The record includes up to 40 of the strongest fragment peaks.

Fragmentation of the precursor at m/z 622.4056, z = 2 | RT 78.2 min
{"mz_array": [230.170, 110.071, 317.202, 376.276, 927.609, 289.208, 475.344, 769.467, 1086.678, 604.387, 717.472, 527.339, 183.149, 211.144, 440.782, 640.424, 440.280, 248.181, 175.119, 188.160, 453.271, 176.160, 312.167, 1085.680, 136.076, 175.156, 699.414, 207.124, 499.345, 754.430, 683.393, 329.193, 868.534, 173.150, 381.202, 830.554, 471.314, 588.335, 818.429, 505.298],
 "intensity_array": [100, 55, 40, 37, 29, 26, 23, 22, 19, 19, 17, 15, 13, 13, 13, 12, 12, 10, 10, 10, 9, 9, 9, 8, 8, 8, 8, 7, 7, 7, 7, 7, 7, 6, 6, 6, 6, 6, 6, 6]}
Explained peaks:
* 230.170 = whole tag
* 317.202 = b1
* 376.276 = y1
* 927.609 = y6
* 289.208 = a1
* 475.344 = y2
* 769.467 = b5
* 604.387 = y3
* 717.472 = y4
* 527.339 = b3
* 183.149 = int PL-28
* 211.144 = int PL
* 640.424 = b4
* 453.271 = int PLLE
* 499.345 = a3
* 868.534 = b6
* 830.554 = y5
Best candidate: [TMT6plex]-SPLLEVK[TMT6plex]
Probability correct: 99%
Precursor mass error: +1.1 ppm
Backbone bonds with an ion: 6 of 6
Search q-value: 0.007
Protein's organism: Homo sapiens
Measured neutral mass: 1242.797 Da

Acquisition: Derived from Homo sapiens. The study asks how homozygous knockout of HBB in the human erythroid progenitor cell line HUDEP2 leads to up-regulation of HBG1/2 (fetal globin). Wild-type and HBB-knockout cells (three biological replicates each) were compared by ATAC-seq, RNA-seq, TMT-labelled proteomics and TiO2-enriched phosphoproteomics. Sample details: strain: HUDEP2; material: cells; mixed conditions: wild type and HBB knockout. The protein sample was treated with trypsin for digestion. For these measurements the instrument was LTQ Orbitrap and fragmentation was done by HCD.